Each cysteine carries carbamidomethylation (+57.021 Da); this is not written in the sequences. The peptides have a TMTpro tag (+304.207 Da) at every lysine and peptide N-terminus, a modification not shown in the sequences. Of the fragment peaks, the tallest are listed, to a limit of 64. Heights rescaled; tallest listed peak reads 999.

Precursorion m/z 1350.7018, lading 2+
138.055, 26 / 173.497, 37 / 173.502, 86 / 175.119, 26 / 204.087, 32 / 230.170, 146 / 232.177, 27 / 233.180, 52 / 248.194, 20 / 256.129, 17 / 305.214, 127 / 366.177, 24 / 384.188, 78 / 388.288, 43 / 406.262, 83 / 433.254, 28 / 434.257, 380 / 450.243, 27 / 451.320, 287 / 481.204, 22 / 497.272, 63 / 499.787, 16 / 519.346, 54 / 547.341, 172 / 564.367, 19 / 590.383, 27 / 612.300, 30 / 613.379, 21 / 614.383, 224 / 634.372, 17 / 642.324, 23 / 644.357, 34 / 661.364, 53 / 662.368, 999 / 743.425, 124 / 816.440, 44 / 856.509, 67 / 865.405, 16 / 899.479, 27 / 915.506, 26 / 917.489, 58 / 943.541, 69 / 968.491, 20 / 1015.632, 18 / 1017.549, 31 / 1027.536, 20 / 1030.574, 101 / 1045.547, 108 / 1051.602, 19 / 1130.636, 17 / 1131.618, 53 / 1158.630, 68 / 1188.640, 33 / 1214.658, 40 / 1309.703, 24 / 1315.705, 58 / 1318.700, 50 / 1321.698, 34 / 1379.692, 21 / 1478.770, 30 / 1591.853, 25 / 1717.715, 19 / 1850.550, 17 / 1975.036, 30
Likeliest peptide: EIDPGTQLYTM[+15.9949]TSSLEYK, probability 99%
Molecular formula: C107[13C]14H192N22[15N]4O40S | Intensity explained: 79% | Bonds covered: 15 of 17 | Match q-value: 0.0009 | Taxon: Rattus norvegicus | Measured neutral mass: 2699.389 Da | Order taken from the database: P4-G5, T10-M11
Identified fragments: {"662.368": "b3", "434.257": "b1", "451.320": "y1", "614.383": "y2", "547.341": "b2", "305.214": "cleaved tag", "743.425": "y3", "1045.547": "b7", "1030.574": "y6", "406.262": "a1", "384.188": "internal PGTQ", "943.541": "y5", "1158.630": "b8", "856.509": "y4", "497.272": "internal PGTQL", "917.489": "b6", "1315.705": "y9-CH4SO", "519.346": "a2", "1131.618": "y7", "1318.700": "precursor-CH4SO^2", "816.440": "b5", "1214.658": "y8-CH4SO", "644.357": "b3-H2O", "1321.698": "b9", "1017.549": "a7", "1478.770": "y10-CH4SO", "1975.036": "y15-CH4SO", "899.479": "b6-H2O", "1591.853": "y11-CH4SO", "1379.692": "y9", "1027.536": "b7-H2O", "256.129": "internal PGT", "1130.636": "a8", "634.372": "a3"}

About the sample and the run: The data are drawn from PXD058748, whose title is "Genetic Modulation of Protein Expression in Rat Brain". The sample is from Rattus norvegicus. Sample conditions: material: whole brain. The enzyme used for digestion was trypsin. The peptide ions were fragmented by HCD; the mass spectrometer was Orbitrap Fusion.